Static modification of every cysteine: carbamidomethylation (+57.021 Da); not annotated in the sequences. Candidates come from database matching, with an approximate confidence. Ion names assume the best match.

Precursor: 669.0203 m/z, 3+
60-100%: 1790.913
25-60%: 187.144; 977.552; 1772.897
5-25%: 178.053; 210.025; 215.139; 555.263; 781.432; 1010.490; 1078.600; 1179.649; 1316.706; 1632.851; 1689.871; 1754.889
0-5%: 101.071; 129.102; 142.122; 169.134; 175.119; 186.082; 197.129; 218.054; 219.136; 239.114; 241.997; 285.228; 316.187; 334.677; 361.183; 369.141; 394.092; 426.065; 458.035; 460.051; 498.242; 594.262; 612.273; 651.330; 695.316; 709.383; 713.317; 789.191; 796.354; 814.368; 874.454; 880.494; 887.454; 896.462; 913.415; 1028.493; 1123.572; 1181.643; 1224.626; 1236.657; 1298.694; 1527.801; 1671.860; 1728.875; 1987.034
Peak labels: y1 +R = 175.119 | y3 +GE = 361.183 | y4 +H = 498.242 | y5 +G = 555.263 | y6++ +I = 334.677 | y7 +L = 781.432 | y8 +V = 880.494 | y9 +P = 977.552 | y10 +T = 1078.600 | y11 +T = 1179.649 | y12 +H = 1316.706 | y13++ +T = 709.383 | y15 +SQ = 1632.851 | y16 +G = 1689.871 | y17 +T = 1790.913 | b2 +TI = 215.139 | b3 +T = 316.187 | b10 = 1028.493 | b12 +PV = 1224.626 | y12-H2O = 1298.694 | y14-H2O = 1527.801 | y16-H2O = 1671.860 | y17-H2O = 1772.897 | y17-NH3++ = 887.454 | b2-H2O = 197.129 | b10-H2O = 1010.490 | a2 = 187.144 | internal TH = 239.114 | imm. Q = 101.071
Possible identities:
1. TITGSQTHTTPVLIGHGER (99%)
Mods: none
Molecular formula: C85H141N27O29
Calculated mass: 2004.0389 Da
Precursor mass error: +0.1 ppm
Share of listed intensity explained: 79%
Bonds covered: 15 of 18
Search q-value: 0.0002
Protein match: Proteasome/cyclosome repeat containing protein (ACA1_105760, L8GMH4)
Residues: 812-830
Protein's organism: Acanthamoeba castellanii
Neutral mass: 2004.039 Da
Residues whose order the peaks leave open: T1-I2, S5-Q6, G17-E18

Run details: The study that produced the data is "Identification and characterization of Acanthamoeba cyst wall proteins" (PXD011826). Sample from Acanthamoeba castellanii str. Neff. Sample details: strain: Neff; material: purified mature cyst walls. Digested with trypsin.